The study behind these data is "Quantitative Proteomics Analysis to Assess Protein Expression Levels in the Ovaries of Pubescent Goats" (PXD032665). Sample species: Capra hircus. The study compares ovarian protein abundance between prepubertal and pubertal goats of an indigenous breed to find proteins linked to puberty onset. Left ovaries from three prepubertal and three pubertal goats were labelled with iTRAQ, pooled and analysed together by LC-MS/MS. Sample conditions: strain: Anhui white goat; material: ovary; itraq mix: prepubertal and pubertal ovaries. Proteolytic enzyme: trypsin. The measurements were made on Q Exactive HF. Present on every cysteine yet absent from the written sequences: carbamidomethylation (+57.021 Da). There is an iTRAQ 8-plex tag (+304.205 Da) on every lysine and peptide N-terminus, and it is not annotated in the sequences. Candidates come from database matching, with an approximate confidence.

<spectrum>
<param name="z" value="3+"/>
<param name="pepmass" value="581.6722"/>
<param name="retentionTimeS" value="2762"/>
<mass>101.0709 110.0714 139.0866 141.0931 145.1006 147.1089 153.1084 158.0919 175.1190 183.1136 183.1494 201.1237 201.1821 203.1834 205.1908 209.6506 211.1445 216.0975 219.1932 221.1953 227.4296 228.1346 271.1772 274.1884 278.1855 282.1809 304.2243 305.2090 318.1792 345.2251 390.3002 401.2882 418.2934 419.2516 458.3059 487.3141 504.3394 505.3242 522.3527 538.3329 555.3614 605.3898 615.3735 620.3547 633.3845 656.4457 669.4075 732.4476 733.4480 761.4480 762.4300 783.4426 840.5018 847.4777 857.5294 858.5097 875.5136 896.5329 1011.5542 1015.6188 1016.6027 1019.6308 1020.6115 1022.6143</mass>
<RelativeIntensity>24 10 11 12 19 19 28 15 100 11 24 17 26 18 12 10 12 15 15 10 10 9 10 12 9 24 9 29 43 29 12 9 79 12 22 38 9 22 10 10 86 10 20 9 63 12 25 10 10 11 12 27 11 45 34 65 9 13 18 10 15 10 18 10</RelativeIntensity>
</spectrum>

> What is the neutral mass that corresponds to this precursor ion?
1741.995 Da [(m/z − 1.00728) × 3].

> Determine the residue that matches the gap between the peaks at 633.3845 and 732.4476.
For a gap of 99.0631, the match is valine (V), with residue mass 99.0684.

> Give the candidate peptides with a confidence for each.
LSQVDLNNPIAVR, probability 99%

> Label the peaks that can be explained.
y1: 175.1190
y5: 555.3614
b1: 418.2934
b3: 633.3845
b5: 847.4777
b2-H2O: 487.3141
intact tag: 305.2090
y3: 345.2251
y7: 783.4426
y6: 669.4075
immonium Q: 101.0709
PI-CO internal: 183.1494
PIA internal: 282.1809
b2: 505.3242
y4: 458.3059
b3-H2O: 615.3735
y9: 1011.5542
y1-NH3: 158.0919
SQ internal: 216.0975
y8: 896.5329
PI internal: 211.1445
a1: 390.3002
y2: 274.1884
b4: 732.4476
y5-NH3: 538.3329
a3: 605.3898
QV internal: 228.1346
y5²⁺: 278.1855

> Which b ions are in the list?
b1, b2, b3, b4 and b5.